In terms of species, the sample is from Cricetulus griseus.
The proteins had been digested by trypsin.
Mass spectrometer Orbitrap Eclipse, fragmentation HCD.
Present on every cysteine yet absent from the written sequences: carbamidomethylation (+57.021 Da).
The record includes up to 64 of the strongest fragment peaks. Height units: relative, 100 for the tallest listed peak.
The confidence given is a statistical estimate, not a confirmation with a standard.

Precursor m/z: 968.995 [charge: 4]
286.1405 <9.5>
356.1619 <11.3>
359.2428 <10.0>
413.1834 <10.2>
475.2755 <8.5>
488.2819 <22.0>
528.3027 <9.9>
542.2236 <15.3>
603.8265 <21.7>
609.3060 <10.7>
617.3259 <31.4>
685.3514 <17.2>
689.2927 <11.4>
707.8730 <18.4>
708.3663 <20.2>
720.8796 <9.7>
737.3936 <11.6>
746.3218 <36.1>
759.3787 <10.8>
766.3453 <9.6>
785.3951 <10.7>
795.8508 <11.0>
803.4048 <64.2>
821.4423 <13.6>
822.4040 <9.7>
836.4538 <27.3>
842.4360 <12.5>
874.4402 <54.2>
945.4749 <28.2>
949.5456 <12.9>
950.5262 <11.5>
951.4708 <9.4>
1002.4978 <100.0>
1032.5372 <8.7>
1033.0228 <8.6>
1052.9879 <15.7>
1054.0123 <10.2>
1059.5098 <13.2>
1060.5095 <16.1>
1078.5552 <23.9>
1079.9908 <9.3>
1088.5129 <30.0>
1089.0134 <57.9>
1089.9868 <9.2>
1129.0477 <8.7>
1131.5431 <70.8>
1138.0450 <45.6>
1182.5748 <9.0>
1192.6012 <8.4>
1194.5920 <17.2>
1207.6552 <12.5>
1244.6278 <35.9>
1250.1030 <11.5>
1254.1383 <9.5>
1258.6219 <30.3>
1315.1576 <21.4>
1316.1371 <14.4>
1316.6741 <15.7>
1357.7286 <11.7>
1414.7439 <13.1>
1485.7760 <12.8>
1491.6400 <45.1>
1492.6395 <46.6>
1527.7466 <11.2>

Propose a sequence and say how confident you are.
KHSEAAIVLEQYAQDYEEAVLQLLEGAAWEEALR
Estimated probability: 0.90

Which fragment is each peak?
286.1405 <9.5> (unknown)
356.1619 <11.3> (unknown)
359.2428 <10.0> (y3)
413.1834 <10.2> (unknown)
475.2755 <8.5> (b9²⁺)
488.2819 <22.0> (y4)
528.3027 <9.9> (unknown)
542.2236 <15.3> (unknown)
603.8265 <21.7> (b11²⁺)
609.3060 <10.7> (unknown)
617.3259 <31.4> (y5)
685.3514 <17.2> (b12²⁺)
689.2927 <11.4> (unknown)
707.8730 <18.4> (unknown)
708.3663 <20.2> (unknown)
720.8796 <9.7> (b13²⁺)
737.3936 <11.6> (b7)
746.3218 <36.1> (unknown)
759.3787 <10.8> (unknown)
766.3453 <9.6> (unknown)
785.3951 <10.7> (y6-H2O)
795.8508 <11.0> (unknown)
803.4048 <64.2> (y6)
821.4423 <13.6> (unknown)
822.4040 <9.7> (unknown)
836.4538 <27.3> (b8)
842.4360 <12.5> (unknown)
874.4402 <54.2> (y7)
945.4749 <28.2> (y8)
949.5456 <12.9> (b9)
950.5262 <11.5> (unknown)
951.4708 <9.4> (unknown)
1002.4978 <100.0> (y9)
1032.5372 <8.7> (unknown)
1033.0228 <8.6> (unknown)
1052.9879 <15.7> (b18²⁺)
1054.0123 <10.2> (unknown)
1059.5098 <13.2> (unknown)
1060.5095 <16.1> (unknown)
1078.5552 <23.9> (unknown)
1079.9908 <9.3> (b19-NH3²⁺)
1088.5129 <30.0> (b19²⁺)
1089.0134 <57.9> (b19²⁺ M+1)
1089.9868 <9.2> (unknown)
1129.0477 <8.7> (b20-H2O²⁺)
1131.5431 <70.8> (y10)
1138.0450 <45.6> (b20²⁺)
1182.5748 <9.0> (unknown)
1192.6012 <8.4> (unknown)
1194.5920 <17.2> (b21²⁺)
1207.6552 <12.5> (unknown)
1244.6278 <35.9> (y11)
1250.1030 <11.5> (b22-NH3²⁺)
1254.1383 <9.5> (unknown)
1258.6219 <30.3> (b22²⁺)
1315.1576 <21.4> (b23²⁺)
1316.1371 <14.4> (unknown)
1316.6741 <15.7> (unknown)
1357.7286 <11.7> (unknown)
1414.7439 <13.1> (unknown)
1485.7760 <12.8> (y13)
1491.6400 <45.1> (unknown)
1492.6395 <46.6> (unknown)
1527.7466 <11.2> (unknown)

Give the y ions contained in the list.
y3, y4, y5, y6, y7, y8, y9, y10, y11 and y13.